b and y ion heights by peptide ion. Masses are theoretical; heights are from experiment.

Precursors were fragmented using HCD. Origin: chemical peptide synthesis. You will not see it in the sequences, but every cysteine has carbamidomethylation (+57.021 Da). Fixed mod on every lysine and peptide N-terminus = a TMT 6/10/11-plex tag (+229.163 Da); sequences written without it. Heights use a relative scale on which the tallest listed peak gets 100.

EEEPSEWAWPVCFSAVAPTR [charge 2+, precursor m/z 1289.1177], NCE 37
175.119	13	y1+
276.167	2	y2+
359.213	49	b1+
373.219	20	y3+
444.257	19	y4+
488.255	76	b2+
543.325	6	y5+
614.362	7	y6+
617.298	100	b3+
701.394	10	y7+
714.351	9	b4+
801.383	12	b5+
848.462	7	y8+
930.425	43	b6+
932.446	2	y16++
1008.493	9	y9+
1107.562	3	y10+
1116.505	21	b7+
1187.542	33	b8+
1204.614	55	y11+
1373.621	10	b9+
1390.694	12	y12+
1461.731	8	y13+
1647.810	4	y14+
1960.937	1	y17+

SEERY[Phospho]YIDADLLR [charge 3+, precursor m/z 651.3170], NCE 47
175.119	100	y1+
288.203	13	y2+
317.202	14	b1+
366.198	11	b4++
401.287	55	y3+
446.245	18	b2+
487.713	10	b5++
569.244	10	b6++
575.287	12	b3+
587.351	28	y5+
625.786	3	b7++
683.300	25	b8++
702.378	15	y6+
718.818	4	b9++
776.332	12	b10++
815.462	7	y7+
978.525	4	y8+

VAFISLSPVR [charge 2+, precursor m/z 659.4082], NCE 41
175.119	100	y1+
274.187	2	y2+
329.239	77	b1+
371.240	28	y3+
386.240	3	y7++
400.276	70	b2+
458.272	18	y4+
547.344	95	b3+
571.356	10	y5+
658.388	28	y6+
660.428	59	b4+
747.460	74	b5+
771.472	20	y7+
860.544	19	b6+
918.541	28	y8+
947.576	29	b7+
989.578	75	y9+

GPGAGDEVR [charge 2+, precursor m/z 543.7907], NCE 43
175.119	100	y1+
274.187	99	y2+
287.192	28	b1+
403.230	51	y3+
441.266	16	b3+
569.324	12	b5+
575.278	5	y5+
646.315	7	y6+
684.351	85	b6+
703.337	8	y7+
800.390	19	y8+
813.394	49	b7+

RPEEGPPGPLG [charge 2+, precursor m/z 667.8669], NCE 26
189.123	6	y2+
286.176	30	y3+
386.271	24	b1+
440.250	20	y5+
448.245	21	b6++
496.772	30	b7++
525.282	42	b8++
537.303	26	y6+
573.809	34	b9++
594.325	19	y7+
612.367	11	b3+
630.351	100	b10++
741.409	29	b4+
798.431	21	b5+
895.484	14	b6+
949.463	23	y10+
1049.558	41	b8+

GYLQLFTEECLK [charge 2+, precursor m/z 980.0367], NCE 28
287.192	25	b1+
376.276	100	y1+
450.255	68	b2+
489.360	25	y2+
563.339	80	b3+
649.390	58	y3+
691.398	100	b4+
778.433	47	y4+
804.482	96	b5+
907.476	30	y5+
951.550	73	b6+
1008.523	80	y6+
1052.598	21	b7+
1155.592	80	y7+
1181.640	29	b8+
1268.676	52	y8+
1310.683	26	b9+
1396.734	31	y9+
1470.714	13	b10+
1509.818	18	y10+
1672.882	5	y11+

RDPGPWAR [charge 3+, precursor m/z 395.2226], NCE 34
175.119	15	y1+
193.639	10	b1++
246.156	5	y2+
251.153	100	b2++
265.148	15	y4++
328.190	8	b4++
342.185	3	y6++
376.716	4	b5++
432.235	11	y3+
469.756	9	b6++
501.298	2	b2+
505.274	5	b7++
529.288	16	y4+
586.310	5	y5+
683.362	27	y6+

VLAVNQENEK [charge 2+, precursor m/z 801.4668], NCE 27
329.239	100	b1+
376.276	52	y1+
442.323	75	b2+
505.318	14	y2+
513.360	77	b3+
612.428	76	b4+
619.361	34	y3+
637.351	8	y9++
726.471	25	b5+
748.404	30	y4+
876.462	23	y5+
983.572	23	b7+
990.505	72	y6+
1089.574	41	y7+
1160.611	58	y8+
1226.658	26	b9+
1273.695	59	y9+

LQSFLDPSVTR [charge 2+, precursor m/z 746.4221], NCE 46
175.119	34	y1+
276.167	6	y2+
343.254	26	b1+
375.235	3	y3+
462.267	3	y4+
471.313	21	b2+
558.345	21	b3+
559.320	100	y5+
705.413	13	b4+
818.497	4	b5+
933.524	13	b6+

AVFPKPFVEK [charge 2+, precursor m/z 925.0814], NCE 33
301.207	46	b1+
376.276	39	y1+
400.276	99	b2+
501.331	7	b5++
505.318	19	y2+
547.344	100	b3+
603.387	3	y6++
604.387	11	y3+
623.392	7	b7++
644.397	4	b4+
651.913	100	y7++
672.926	7	b8++
725.447	63	y8++
737.447	11	b9++
751.455	3	y4+
774.981	27	y9++
848.508	98	y5+
1001.655	42	b5+
1205.766	9	y6+
1245.776	5	b7+
1302.819	63	y7+
1344.844	7	b8+
1449.887	28	y8+
1473.887	7	b9+
1548.955	9	y9+